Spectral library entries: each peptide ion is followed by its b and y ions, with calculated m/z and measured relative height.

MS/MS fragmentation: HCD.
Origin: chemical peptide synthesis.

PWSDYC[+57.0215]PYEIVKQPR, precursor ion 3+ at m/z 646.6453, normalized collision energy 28
175.1190 2 y1
264.6663 2 y4^2
272.1717 9 y2
284.1393 34 b2
314.2005 3 y5^2
370.7425 5 y6^2
371.1714 4 b3
400.2303 11 y3
435.2638 3 y7^2
486.1983 7 b4
516.7955 1 y8^2
528.3253 18 y4
565.3218 25 y9^2
627.3937 22 y5
645.3372 17 y10^2
649.2617 5 b5
726.8688 18 y11^2
740.4777 19 y6
784.3823 13 y12^2
809.2923 15 b6
827.8983 100 y13^2
869.5203 16 y7
920.9380 35 y14^2
1032.5836 4 y8
1069.4084 2 b8
1129.6365 24 y9
1198.4509 5 b9
1289.6671 2 y10
1311.5350 2 b10

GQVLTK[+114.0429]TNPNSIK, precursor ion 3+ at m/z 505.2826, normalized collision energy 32
147.1128 38 y1
186.0873 100 b2
260.1969 11 y2
279.6659 18 y5^2
285.1557 28 b3
347.2289 11 y3
398.2398 4 b4
461.2718 10 y4
499.2875 6 b5
508.2802 12 y8^2
558.3246 92 y5
558.8040 34 y9^2
615.3461 22 y10^2
672.3675 26 y6
773.4152 43 y7
1015.5531 12 y8
1116.6007 13 y9

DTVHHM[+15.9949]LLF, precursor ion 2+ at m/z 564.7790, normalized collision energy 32
166.0863 16 y1
217.0819 6 b2
279.1703 16 y2
295.6377 4 b5^2
369.1554 100 b6^2
425.6974 86 b7^2
453.2092 7 b4
482.2395 10 b8^2
590.2681 21 b5
676.3487 2 y5
737.3035 37 b6
813.4076 3 y6
850.3876 36 b7
912.4760 1 y7
963.4717 5 b8